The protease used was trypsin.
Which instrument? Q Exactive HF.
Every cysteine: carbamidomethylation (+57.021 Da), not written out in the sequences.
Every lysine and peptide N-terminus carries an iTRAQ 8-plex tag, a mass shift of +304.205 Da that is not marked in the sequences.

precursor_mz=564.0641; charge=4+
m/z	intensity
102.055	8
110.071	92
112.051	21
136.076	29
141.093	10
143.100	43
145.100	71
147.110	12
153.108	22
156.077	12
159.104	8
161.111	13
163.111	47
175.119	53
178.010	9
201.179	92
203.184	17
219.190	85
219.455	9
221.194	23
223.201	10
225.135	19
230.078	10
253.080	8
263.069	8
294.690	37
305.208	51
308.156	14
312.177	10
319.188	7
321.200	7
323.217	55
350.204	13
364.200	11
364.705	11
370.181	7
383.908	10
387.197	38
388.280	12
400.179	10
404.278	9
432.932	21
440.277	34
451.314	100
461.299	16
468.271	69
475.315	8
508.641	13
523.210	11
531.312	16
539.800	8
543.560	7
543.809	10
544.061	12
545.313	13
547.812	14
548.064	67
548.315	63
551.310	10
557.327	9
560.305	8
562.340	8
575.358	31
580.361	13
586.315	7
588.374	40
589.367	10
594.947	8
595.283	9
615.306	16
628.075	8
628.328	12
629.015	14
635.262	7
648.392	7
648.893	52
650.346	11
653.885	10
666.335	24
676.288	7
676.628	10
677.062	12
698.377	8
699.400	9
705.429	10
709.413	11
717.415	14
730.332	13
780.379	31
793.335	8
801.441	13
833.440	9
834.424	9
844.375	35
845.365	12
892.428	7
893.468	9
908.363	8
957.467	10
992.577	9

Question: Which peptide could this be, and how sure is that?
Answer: YM[Oxidation]DNIFKEHK
Reliability: 99%

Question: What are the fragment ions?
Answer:
y1 451.31
H immonium 110.07
b1 468.27
parent-CH4SO^4+ 548.06
parent-CH4SO^4+ iso1 548.32
y5^2+ 648.89
intact tag 305.21
y2 588.37
y2^2+ 294.69
b4 844.38
a1 440.28
b4-CH4SO 780.38
y4^2+ 575.36
Y immonium 136.08
b3-CH4SO 666.34
y5^3+ 432.93
b2 615.31
y3 717.42
y3-H2O^2+ 350.20
b3 730.33
y7^3+ 508.64
int(FKE) 709.41
b2-CH4SO 551.31
b5 957.47
y4^3+ 383.91
y6^2+ 705.43
y3-H2O 699.40
b8^2+ 833.44
E immonium 102.06

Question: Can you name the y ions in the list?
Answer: y1, y2, y3, y4, y5, y6 and y7.

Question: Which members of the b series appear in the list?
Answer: b1, b2, b3, b4, b5 and b8.

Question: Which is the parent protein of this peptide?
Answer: Hemocyanin subunit L2 (C7M84_018733, A0A423SGU8), residues 50 to 59; it is shared, with other genes numbering 28.

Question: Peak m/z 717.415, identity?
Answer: mz=717.415; ion=y3; description=the last 3 residues (EHK), charge 1+